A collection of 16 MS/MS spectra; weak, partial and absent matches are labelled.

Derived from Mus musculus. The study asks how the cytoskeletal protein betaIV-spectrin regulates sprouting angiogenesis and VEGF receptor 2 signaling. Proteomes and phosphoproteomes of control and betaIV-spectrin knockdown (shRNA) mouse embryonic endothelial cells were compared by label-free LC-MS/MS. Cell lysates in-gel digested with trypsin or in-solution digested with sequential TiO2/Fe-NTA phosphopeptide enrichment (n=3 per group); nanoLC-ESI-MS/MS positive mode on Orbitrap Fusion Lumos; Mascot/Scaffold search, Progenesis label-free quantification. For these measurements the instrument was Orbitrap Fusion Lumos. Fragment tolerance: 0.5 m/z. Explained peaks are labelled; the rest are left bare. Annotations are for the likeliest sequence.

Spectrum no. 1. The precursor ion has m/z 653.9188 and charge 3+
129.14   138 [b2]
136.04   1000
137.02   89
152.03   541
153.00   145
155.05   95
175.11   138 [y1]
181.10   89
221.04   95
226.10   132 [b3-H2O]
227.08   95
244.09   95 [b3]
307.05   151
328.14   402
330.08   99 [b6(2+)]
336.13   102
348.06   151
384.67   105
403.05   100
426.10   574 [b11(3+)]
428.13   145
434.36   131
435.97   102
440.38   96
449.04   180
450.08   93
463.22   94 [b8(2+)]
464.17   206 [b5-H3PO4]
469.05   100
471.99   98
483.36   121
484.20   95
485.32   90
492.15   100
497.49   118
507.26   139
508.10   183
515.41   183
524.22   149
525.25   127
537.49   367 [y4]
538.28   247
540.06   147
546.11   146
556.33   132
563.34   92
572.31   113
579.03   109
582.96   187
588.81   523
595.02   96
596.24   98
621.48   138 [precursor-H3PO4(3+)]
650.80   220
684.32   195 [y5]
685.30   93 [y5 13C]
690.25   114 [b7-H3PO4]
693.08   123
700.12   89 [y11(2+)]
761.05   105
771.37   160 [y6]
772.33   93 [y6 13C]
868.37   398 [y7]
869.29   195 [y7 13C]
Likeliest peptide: GADHT[Phospho]PEHS[Phospho]PSFTNFR
Match confidence: very strong, 99%
Cleavages seen: 10 of 15 | Residues the ladder does not order: G1-A2, H4-T5, E7-H8, T13-F15

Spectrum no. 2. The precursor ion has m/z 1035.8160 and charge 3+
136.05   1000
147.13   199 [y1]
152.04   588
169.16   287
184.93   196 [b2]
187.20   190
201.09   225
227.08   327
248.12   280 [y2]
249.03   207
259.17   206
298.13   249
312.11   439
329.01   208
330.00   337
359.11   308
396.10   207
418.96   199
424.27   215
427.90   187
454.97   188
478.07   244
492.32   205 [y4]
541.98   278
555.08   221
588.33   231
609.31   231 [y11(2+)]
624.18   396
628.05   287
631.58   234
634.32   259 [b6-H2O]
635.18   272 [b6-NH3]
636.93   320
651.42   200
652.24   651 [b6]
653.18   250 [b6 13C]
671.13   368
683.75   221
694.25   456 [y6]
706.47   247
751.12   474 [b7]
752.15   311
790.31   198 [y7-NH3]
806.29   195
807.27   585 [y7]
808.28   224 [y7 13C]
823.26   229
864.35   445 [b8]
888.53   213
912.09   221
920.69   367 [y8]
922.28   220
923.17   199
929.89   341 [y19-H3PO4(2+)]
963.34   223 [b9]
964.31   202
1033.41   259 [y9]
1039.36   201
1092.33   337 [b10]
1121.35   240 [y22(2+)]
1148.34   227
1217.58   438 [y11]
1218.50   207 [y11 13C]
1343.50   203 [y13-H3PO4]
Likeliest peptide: ALQDSHVIVEGGSGEGQGS[Phospho]PSLLLSDDETK
Match confidence: strong, 85%
Other candidates: ALQDSHVIVEGGS[Phospho]GEGQGSPSLLLSDDETK (very weak, 15%)
Cleavages seen: 14 of 29 | Residues the ladder does not order: A1-L2, Q3-H6, G11-S19, P20-S21, S25-D26, D27-E28

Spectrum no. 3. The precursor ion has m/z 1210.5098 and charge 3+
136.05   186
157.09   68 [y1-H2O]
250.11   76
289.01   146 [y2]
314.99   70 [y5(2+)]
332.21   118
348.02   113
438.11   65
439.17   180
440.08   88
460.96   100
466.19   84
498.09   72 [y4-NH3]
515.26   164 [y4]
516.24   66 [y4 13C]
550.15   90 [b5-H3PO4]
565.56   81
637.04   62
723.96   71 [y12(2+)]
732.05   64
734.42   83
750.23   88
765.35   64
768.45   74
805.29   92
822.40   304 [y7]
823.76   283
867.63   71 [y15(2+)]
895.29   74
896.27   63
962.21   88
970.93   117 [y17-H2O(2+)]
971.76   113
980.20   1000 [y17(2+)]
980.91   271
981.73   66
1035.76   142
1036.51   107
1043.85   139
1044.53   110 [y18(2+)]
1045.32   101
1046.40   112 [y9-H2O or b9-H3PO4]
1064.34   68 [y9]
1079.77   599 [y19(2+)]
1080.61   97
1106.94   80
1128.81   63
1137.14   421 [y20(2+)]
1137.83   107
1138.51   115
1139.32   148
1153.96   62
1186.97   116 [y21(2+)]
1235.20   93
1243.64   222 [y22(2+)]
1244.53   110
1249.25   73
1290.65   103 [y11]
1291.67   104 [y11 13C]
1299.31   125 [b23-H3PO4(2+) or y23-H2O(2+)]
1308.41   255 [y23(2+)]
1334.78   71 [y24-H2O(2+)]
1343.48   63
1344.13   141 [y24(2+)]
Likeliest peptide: S[Phospho]PSS[Phospho]ES[Phospho]EAENVDAQPQSTVRPEEIPPIPENR
Match confidence: weak, 45%
Other candidates: S[Phospho]PS[Phospho]SES[Phospho]EAENVDAQPQSTVRPEEIPPIPENR (very weak, 35%); S[Phospho]PS[Phospho]S[Phospho]ESEAENVDAQPQSTVRPEEIPPIPENR (very weak, 10%); SPS[Phospho]S[Phospho]ES[Phospho]EAENVDAQPQSTVRPEEIPPIPENR (very weak, 5%)

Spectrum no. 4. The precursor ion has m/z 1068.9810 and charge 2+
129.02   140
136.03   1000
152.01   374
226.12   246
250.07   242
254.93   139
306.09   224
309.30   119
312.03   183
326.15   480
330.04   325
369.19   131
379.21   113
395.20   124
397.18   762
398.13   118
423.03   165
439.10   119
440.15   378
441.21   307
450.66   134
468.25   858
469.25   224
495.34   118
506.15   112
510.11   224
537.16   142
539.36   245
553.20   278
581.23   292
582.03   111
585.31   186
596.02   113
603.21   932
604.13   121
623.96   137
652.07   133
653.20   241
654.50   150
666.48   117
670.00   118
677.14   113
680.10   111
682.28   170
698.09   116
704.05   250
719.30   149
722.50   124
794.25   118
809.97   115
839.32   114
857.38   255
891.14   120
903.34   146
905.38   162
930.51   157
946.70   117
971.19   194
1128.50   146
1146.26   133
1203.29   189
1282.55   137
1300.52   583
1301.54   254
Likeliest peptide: unidentified

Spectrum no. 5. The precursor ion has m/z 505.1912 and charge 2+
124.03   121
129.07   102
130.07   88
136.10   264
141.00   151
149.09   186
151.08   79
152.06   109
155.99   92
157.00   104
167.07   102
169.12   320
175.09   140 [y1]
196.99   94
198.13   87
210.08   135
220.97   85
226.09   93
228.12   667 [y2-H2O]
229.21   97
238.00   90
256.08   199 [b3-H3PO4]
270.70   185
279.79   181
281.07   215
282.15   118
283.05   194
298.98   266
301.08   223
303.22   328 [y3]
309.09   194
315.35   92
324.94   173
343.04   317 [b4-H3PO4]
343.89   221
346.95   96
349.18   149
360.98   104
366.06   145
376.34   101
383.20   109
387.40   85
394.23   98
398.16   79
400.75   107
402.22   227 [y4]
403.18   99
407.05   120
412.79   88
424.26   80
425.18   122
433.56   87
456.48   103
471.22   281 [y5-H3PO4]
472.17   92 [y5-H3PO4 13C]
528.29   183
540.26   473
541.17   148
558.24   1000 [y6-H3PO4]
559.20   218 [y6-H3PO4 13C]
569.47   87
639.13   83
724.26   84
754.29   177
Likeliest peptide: SS[Phospho]VSS[Phospho]VGAR
Match confidence: moderate, 65%
Other candidates: S[Phospho]SVSS[Phospho]VGAR (very weak, 30%)

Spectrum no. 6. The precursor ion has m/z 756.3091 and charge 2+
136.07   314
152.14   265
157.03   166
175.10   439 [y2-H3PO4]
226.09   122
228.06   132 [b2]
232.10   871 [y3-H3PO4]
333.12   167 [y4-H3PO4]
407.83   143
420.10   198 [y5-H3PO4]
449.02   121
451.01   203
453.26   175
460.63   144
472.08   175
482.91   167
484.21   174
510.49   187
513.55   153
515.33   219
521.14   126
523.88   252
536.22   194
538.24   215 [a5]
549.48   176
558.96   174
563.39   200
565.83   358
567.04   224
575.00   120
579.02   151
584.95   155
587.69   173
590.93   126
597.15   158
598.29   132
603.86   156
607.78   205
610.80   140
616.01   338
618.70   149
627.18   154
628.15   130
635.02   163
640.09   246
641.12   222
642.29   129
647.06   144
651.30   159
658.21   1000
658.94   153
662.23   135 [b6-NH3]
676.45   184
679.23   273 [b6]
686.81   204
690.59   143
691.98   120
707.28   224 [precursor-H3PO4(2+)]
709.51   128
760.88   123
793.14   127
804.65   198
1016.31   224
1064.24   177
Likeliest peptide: INSNHINSNSTGS[Phospho]S
Match confidence: very weak, 30%
Other candidates: INSNHINS[Phospho]NSTGSS (very weak, 25%); INSNHINSNS[Phospho]TGSS (very weak, 20%); INSNHINSNST[Phospho]GSS (very weak, 15%)

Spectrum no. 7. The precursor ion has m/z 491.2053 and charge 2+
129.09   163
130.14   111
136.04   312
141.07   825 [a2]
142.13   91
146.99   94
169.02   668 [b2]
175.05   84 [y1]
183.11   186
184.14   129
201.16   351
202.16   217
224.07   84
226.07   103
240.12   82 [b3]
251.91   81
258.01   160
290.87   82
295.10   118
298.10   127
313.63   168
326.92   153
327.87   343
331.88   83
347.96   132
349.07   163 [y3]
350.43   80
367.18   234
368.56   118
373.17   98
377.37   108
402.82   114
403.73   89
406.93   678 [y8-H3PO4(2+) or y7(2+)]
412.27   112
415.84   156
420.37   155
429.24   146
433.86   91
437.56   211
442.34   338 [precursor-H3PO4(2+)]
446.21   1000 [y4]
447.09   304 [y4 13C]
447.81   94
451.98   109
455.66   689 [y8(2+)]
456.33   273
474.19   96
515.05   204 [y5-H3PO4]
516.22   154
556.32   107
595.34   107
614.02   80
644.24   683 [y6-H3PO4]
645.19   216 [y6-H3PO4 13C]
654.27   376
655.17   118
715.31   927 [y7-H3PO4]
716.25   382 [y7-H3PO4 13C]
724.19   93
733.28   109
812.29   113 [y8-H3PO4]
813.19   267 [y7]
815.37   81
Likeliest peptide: APAES[Phospho]PSSR
Match confidence: very strong, 99%
Cleavages seen: 6 of 8 | Residues the ladder does not order: E4-S5

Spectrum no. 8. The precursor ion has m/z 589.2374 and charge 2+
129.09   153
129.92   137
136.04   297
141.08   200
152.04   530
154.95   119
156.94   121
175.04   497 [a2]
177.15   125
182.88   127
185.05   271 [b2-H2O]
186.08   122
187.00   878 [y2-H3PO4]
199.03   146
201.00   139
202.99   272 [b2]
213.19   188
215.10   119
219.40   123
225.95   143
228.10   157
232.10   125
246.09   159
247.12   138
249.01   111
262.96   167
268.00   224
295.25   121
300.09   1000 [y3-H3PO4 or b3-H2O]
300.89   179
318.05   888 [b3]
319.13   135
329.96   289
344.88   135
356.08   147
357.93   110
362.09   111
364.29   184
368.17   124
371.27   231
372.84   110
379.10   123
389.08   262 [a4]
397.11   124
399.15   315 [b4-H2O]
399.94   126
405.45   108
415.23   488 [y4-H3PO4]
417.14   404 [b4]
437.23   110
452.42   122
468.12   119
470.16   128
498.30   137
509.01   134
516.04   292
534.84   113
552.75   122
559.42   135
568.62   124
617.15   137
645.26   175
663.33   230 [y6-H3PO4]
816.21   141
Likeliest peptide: DSDVFTDLS[Phospho]V
Match confidence: very strong, 98%
Cleavages seen: 3 of 9 | Residues the ladder does not order: D1-S2, F5-V10

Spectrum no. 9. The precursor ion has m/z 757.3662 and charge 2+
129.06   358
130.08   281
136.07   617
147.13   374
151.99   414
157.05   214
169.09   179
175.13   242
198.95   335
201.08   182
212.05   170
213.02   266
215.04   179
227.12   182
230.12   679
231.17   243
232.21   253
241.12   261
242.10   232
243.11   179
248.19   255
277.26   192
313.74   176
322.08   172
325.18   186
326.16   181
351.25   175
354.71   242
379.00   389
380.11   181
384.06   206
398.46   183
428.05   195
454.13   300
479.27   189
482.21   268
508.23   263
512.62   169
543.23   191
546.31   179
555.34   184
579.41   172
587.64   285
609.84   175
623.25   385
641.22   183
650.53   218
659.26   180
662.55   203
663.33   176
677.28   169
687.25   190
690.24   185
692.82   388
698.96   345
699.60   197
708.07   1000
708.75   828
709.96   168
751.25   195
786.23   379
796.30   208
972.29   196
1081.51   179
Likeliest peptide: no reliable match

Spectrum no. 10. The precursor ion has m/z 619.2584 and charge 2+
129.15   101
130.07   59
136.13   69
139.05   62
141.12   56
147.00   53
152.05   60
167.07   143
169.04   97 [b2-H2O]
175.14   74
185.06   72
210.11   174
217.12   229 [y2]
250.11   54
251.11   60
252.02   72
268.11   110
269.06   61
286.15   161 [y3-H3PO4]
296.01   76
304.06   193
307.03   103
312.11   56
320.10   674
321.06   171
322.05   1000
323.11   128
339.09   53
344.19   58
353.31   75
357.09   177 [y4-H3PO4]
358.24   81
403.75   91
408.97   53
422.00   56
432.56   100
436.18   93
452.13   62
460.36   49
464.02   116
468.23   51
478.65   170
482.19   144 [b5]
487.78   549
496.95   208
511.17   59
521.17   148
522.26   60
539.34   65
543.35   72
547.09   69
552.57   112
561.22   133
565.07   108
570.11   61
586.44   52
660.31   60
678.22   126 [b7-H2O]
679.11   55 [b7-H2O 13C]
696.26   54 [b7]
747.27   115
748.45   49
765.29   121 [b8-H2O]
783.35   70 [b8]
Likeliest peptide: EGTGHTLSAS[Phospho]PT
Match confidence: moderate, 75%
Other candidates: EGTGHTLS[Phospho]ASPT (very weak, 15%)

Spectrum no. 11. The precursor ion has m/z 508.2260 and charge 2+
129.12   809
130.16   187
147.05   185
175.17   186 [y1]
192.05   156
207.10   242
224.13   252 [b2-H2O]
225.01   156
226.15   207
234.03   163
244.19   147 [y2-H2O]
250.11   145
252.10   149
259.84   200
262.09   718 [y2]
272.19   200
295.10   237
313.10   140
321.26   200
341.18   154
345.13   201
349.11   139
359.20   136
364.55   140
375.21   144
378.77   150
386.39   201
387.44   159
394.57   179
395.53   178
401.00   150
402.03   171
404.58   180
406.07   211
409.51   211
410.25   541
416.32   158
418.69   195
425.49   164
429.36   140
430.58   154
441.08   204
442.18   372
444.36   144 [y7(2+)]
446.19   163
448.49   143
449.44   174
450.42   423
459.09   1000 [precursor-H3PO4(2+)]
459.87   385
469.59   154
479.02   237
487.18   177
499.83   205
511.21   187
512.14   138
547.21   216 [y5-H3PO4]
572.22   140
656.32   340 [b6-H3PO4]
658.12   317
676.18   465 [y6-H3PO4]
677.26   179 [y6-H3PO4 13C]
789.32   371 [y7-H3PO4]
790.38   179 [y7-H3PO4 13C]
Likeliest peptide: KLESS[Phospho]ESR
Match confidence: weak, 40%
Other candidates: KLES[Phospho]SESR (very weak, 35%); KLESSES[Phospho]R (very weak, 25%)

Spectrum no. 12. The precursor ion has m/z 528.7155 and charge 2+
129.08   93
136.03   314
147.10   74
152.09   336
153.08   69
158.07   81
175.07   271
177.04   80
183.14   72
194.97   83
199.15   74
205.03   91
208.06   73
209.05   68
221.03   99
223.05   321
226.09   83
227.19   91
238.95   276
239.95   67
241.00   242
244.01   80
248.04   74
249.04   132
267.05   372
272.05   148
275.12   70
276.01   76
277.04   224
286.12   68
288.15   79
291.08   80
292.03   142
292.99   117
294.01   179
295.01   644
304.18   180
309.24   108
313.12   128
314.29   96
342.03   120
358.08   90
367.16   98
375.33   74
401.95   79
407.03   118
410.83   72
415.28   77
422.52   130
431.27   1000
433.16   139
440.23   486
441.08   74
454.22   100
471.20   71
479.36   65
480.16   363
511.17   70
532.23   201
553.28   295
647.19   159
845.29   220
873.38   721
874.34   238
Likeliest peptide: not identified

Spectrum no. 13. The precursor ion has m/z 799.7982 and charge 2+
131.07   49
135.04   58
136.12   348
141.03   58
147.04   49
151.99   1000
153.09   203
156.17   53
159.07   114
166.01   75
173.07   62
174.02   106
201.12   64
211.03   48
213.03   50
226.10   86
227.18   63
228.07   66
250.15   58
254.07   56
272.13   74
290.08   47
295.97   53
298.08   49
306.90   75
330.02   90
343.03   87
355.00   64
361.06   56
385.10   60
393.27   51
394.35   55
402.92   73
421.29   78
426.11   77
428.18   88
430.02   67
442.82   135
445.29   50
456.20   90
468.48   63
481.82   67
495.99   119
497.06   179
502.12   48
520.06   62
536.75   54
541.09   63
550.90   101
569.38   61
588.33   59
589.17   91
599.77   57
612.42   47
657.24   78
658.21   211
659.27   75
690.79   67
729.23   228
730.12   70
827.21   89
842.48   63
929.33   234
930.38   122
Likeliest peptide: none found

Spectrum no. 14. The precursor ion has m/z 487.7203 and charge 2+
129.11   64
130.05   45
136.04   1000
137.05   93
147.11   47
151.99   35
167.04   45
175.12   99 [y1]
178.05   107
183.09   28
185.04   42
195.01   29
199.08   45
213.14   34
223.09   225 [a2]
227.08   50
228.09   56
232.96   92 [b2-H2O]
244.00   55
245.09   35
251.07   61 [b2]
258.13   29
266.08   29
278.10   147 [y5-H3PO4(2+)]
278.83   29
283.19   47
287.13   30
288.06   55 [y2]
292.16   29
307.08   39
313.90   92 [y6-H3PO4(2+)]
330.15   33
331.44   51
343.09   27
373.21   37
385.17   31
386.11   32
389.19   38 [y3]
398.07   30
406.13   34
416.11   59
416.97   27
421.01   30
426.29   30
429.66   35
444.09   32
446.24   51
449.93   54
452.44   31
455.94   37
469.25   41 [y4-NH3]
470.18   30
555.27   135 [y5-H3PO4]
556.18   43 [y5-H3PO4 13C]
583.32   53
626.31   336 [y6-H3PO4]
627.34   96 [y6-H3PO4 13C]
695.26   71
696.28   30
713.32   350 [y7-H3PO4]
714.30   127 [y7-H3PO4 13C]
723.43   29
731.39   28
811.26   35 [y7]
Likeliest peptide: YSAS[Phospho]PTLR
Match confidence: very strong, 98%
Cleavages seen: 5 of 7 | Residues the ladder does not order: A3-P5

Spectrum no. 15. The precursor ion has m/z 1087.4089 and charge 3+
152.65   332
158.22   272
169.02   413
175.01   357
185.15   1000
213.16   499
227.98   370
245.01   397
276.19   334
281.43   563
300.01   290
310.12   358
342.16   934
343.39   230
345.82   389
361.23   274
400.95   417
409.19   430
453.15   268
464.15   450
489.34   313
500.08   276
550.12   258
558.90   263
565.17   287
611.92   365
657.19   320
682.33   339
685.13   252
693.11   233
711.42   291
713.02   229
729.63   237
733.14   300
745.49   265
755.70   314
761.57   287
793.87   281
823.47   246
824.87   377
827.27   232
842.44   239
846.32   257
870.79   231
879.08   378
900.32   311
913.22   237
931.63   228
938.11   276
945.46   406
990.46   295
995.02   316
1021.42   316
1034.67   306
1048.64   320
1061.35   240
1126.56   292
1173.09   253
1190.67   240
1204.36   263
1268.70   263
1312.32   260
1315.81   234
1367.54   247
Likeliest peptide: unknown

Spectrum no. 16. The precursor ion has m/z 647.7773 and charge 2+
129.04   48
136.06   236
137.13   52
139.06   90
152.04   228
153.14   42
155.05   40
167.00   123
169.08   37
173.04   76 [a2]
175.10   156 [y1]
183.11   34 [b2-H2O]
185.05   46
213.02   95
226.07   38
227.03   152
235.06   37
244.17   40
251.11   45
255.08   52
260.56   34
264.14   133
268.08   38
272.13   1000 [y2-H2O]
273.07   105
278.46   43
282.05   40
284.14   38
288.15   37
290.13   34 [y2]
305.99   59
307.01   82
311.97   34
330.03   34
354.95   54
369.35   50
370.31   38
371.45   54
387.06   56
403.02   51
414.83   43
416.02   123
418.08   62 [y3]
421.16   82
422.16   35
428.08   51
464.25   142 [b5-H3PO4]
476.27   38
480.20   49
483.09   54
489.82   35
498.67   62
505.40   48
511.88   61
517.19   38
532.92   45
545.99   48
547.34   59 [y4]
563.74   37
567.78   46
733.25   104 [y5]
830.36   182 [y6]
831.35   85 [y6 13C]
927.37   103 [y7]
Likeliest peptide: SLS[Phospho]PPWEQDR
Match confidence: moderate, 80%
Other candidates: S[Phospho]LSPPWEQDR (very weak, 15%)